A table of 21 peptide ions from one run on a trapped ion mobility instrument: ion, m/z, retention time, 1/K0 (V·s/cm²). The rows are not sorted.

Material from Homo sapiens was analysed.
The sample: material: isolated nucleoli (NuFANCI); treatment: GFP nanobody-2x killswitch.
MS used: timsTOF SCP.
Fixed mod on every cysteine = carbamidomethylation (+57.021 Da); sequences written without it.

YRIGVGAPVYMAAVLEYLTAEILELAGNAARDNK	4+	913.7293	65.3	1.138
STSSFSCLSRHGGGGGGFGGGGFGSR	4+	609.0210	27.8	0.925
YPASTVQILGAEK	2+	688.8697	33.2	0.965
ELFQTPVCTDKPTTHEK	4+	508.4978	25.1	0.781
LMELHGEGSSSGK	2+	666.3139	16.1	0.958
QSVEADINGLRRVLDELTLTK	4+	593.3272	59.6	0.869
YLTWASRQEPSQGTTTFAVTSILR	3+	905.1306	48.2	1.002
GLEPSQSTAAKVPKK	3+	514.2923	14.1	0.765
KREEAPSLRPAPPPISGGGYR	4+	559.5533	24.6	0.918
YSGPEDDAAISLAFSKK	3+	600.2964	36.5	0.864
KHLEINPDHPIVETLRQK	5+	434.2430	26.0	0.763
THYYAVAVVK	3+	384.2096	22.8	0.677
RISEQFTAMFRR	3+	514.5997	32.9	0.794
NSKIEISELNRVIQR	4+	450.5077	33.9	0.763
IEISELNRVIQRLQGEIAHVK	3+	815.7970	55.3	1.063
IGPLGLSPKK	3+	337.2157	24.9	0.684
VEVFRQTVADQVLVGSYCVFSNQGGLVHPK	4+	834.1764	50.0	1.033
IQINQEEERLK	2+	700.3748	21.3	0.998
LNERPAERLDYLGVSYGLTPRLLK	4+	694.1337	43.7	0.979
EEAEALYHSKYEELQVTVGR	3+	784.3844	33.4	0.948
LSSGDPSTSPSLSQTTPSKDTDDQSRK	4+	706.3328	17.2	0.907